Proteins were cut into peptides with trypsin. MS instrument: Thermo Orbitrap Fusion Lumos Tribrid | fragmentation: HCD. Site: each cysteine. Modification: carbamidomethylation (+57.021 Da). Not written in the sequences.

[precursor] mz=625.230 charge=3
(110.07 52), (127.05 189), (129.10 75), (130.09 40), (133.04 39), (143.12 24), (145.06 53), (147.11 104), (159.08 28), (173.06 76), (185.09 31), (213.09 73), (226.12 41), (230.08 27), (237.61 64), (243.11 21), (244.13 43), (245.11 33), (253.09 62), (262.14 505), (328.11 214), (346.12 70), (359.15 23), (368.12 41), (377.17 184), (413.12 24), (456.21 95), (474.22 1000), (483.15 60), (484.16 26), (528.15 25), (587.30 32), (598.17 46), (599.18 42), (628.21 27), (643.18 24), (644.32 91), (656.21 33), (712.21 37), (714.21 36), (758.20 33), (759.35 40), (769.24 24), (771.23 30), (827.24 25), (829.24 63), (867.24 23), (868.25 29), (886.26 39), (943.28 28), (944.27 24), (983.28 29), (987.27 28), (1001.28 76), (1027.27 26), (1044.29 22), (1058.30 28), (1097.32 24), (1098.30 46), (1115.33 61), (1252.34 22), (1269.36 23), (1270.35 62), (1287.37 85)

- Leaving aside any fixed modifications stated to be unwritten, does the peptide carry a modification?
  The answer is no.

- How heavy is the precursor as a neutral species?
  1872.668 Da, obtained as 3 × (m/z − 1.00728).

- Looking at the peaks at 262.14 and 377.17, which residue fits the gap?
  The step is 115.03; aspartate (D) has residue mass 115.03 and matches it.

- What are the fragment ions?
  y4 at 474.22; y2 at 262.14; PDD internal at 328.11; y3 at 377.17; y1 at 147.11; y4-H2O at 456.21; y6 at 644.32; b12 at 1287.37; b2 at 173.06; b9 at 1001.28; y1-H2O at 129.10; PD internal at 213.09; y4 2+ at 237.61; DH internal at 253.09; b12-NH3 at 1270.35; b10 at 1115.33; DHDD internal at 483.15; a2 at 145.06; imm(H) at 110.07; b10-NH3 at 1098.30; y2-H2O at 244.13; DHD internal at 368.12; y1-NH3 at 130.09; y7 at 759.35; b8 at 886.26; imm(C(cam)) at 133.04; y2-NH3 at 245.11; b6 at 656.21; y5 at 587.30; PD-CO internal at 185.09; b7 at 771.23; b9-H2O at 983.28; b8-H2O at 868.25; a6 at 628.21; DN internal at 230.08; ACDH internal at 484.16; CDHD internal at 528.15; CDH internal at 413.12; b10-H2O at 1097.32; y3-H2O at 359.15; b12-H2O at 1269.36

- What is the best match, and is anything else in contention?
  GDACDHDDDNDGIPDDK (secure)

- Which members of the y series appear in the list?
  y1, y2, y3, y4, y5, y6 and y7.

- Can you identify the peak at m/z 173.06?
  Ion: b2. m/z: 173.06. Corresponds to the first 2 residues (GD), charge 1+.